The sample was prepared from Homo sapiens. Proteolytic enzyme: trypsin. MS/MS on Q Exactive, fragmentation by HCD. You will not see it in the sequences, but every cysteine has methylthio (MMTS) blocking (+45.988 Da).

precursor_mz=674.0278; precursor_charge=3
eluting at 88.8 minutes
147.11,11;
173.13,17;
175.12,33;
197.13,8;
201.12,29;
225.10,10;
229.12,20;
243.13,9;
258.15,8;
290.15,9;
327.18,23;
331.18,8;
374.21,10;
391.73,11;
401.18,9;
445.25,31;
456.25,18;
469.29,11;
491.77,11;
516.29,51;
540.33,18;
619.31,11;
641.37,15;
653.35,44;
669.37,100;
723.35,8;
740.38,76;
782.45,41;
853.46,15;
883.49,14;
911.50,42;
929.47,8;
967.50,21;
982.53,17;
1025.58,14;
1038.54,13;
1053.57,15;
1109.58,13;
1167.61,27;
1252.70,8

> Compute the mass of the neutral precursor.
2019.062 Da; that is (m/z − 1.00728) times 3.

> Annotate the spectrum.
175.12 [y1]; 374.21 [y3]; 445.25 [y4]; 516.29 [y5]; 653.35 [y6]; 327.18 [y6++]; 740.38 [y7]; 853.46 [y8]; 967.50 [y9]; 1038.54 [y10]; 1109.58 [y11]; 469.29 [b4]; 540.33 [b5]; 669.37 [b6]; 782.45 [b7]; 391.73 [b7++]; 911.50 [b8]; 456.25 [b8++]; 982.53 [b9]; 491.77 [b9++]; 1053.57 [b10]; 1167.61 [b11]; 723.35 [y7-NH3]; 641.37 [a6]; 173.13 [LS-CO internal]; 201.12 [LS internal]; 225.10 [SH internal]; 243.13 [EL internal]

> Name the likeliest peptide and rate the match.
RQLAAELEAANLSHAAAQR
Conf.: 0.99

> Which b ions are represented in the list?
b4, b5, b6, b7, b8, b9, b10 and b11.

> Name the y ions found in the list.
y1, y3, y4, y5, y6, y7, y8, y9, y10 and y11.